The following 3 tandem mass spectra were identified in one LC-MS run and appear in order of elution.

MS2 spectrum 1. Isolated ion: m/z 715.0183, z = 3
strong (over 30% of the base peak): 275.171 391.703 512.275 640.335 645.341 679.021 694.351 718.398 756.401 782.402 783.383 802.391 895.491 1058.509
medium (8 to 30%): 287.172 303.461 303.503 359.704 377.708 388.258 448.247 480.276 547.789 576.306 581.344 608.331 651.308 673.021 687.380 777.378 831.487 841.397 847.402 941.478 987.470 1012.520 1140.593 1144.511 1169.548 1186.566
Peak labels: b5 (645.34), b6 +H (782.40), b6^2 (391.70), b7 +L (895.49), b7^2 (448.25), b8^2 +Q (512.28), b9^2 +A (547.79), b10^2 +G (576.31), b11^2 +Q (640.34), b5-CH4SO (581.34), b6-CH4SO (718.40), b7-CH4SO (831.49)
Peptide call: M[+15.9949]REIVHLQAGQC[+58.0055]GNQIGSK (0.90)
From protein: Tubulin beta chain (betaTub97EF, Q9VAX7); Protein positions: 1-19; Precursor neutral mass: 2142.033 Da

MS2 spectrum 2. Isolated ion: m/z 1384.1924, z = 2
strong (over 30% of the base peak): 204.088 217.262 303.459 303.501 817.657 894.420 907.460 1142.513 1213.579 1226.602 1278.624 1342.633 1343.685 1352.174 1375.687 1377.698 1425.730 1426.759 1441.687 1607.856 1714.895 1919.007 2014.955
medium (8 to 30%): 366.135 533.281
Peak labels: y8 (894.42), y10 +TM[+15.9949] (1142.51), y12 +SL (1342.63), y13 +V (1441.69), y17 (1919.01), y22^2 (1226.60), b11 (1213.58), b13 +LV (1425.73), y12-CH4SO (1278.62), y13-CH4SO (1377.70), b15-H2O (1607.86), parent-CH4SO^2 (1352.17), parent-NH3^2 (1375.69)
Peptide call: LTTPTYGDLNHLVSLTM[+15.9949]SGVTTC[+58.0055]LR (0.90)
Precursor neutral mass: 2766.370 Da

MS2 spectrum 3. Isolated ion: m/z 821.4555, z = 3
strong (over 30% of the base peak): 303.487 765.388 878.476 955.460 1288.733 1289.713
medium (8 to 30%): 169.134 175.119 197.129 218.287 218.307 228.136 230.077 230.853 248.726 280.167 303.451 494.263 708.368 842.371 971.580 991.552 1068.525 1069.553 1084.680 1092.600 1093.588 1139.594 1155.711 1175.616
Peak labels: y1 +R (175.12), y6 (708.37), y7 +G (765.39), y8 +I (878.48), y9 +L (991.55), y10 +T (1092.60), y12 +PV (1288.73)
Peptide call: WTAIAALQYGVPVTLIGEAVFSR (0.90)
Molecular formula: C116H180N28O31; Precursor error: +3.1 ppm; From protein: 6-phosphogluconate dehydrogenase, decarboxylating (Pgd, P41572); Protein positions: 264-286; Precursor neutral mass: 2461.345 Da; Residues whose order the peaks leave open: W1-V11, P12-V13, E18-S22

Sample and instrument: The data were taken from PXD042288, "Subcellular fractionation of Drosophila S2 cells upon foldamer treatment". Organism: Drosophila melanogaster. Recorded for this sample: material: cultured cells; medium: Schneider's Drosophila medium; time: 48 h. Cleaved with trypsin. Fragmentation was carried out by HCD, with Q Exactive HF as the instrument.